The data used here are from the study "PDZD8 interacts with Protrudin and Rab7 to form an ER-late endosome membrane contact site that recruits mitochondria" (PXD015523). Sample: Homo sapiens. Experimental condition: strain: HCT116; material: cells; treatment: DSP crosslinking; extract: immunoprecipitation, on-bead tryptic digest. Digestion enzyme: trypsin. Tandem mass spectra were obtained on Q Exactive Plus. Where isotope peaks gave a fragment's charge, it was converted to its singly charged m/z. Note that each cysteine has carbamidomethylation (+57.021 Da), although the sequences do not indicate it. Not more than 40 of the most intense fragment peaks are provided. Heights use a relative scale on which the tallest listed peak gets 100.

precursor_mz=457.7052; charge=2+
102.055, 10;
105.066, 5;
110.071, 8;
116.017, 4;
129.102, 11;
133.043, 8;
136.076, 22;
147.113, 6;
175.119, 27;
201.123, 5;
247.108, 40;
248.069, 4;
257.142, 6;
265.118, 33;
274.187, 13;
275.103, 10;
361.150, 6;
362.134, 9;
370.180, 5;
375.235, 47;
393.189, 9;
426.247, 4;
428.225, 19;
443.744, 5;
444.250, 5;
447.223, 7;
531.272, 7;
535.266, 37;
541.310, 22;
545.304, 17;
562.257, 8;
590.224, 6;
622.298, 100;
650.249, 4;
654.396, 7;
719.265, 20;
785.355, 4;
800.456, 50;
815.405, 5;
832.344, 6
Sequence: EYSCTVR
Estimated confidence: 99%
Mods: only the fixed ones
Formula: C37H59N11O14S
Share of listed intensity explained: 54%
Bonds covered: 6 of 6
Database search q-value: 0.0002
Order not fixed by the main ion series: none
Interpreted peaks: 622.298 y5; 375.235 y3; 535.266 y4; 265.118 a2; 175.119 y1; 136.076 imm(Y); 274.187 y2; 275.103 b2-18; 102.055 a1; 362.134 b3-18; 393.189 y6(2+); 133.043 imm(C(cam)); 201.123 internal-TV; 248.069 internal-SC; 785.355 y6